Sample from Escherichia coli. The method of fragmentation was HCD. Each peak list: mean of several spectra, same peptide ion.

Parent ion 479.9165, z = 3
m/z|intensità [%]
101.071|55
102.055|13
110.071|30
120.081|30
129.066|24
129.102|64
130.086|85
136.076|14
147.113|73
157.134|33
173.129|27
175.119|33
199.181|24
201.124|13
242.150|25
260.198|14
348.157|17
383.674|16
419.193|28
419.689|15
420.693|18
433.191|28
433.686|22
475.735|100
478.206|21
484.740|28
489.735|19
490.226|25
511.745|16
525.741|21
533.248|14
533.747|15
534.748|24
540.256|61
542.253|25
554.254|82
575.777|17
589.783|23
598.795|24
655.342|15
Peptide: GALIDSQAAIEALK with a potassium ion in place of a proton (+37.956 Da); the site is not settled [fairly confident, 90%]
Taxon: Escherichia coli
Explained peaks: 147.11 -> y1, 260.20 -> y2, 542.25 -> y10(2+), 598.80 -> y11(2+), 655.34 -> y12(2+), 129.07 -> b2, 242.15 -> b3, 129.10 -> y1-H2O, 130.09 -> y1-NH3, 533.25 -> y10-H2O(2+), 533.75 -> y10-NH3(2+), 101.07 -> a2, 102.06 -> imm E